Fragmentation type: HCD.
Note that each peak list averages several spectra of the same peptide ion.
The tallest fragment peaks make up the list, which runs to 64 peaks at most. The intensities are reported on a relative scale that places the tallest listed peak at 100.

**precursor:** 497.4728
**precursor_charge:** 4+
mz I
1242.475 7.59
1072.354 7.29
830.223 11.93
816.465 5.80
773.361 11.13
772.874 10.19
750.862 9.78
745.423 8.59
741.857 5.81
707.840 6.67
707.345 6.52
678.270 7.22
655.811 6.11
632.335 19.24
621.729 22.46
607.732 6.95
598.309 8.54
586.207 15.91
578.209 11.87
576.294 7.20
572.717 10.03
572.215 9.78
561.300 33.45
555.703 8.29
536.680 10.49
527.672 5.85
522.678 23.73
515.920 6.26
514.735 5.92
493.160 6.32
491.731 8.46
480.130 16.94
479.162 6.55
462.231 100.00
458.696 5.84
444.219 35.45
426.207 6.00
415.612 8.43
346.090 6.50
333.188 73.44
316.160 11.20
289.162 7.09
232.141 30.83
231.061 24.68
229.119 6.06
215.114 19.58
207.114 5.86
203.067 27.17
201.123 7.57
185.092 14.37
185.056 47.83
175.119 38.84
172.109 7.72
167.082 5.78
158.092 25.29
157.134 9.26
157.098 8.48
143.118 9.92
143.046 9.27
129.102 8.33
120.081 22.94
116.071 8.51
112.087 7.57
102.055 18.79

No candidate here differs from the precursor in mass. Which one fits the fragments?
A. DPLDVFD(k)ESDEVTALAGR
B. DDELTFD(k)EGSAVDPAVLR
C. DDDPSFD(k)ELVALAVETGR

C
Tally of matched b and y ions: 3 for A, 3 for B and 14 for C.

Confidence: near certain, 99%
Matched peaks:
m/z 462.231: y4
m/z 333.188: y3
m/z 175.119: y1
m/z 444.219: y4-H2O
m/z 561.300: y5
m/z 232.141: y2
m/z 203.067: a2
m/z 158.092: y1-NH3
m/z 231.061: b2
m/z 120.081: Imm-F
m/z 215.114: y2-NH3
m/z 632.335: y6
m/z 102.055: Imm-E
m/z 185.092: internal-PS
m/z 830.223: b7
m/z 316.160: y3-NH3
m/z 772.874: y14 2+
m/z 745.423: y7
m/z 157.098: internal-PS-CO
m/z 1242.475: b11
m/z 112.087: Imm-R-NH3
m/z 201.123: internal-VE-CO
m/z 1072.354: b9
m/z 346.090: b3
m/z 229.119: internal-VE
m/z 816.465: y8
m/z 167.082: internal-PS-H2O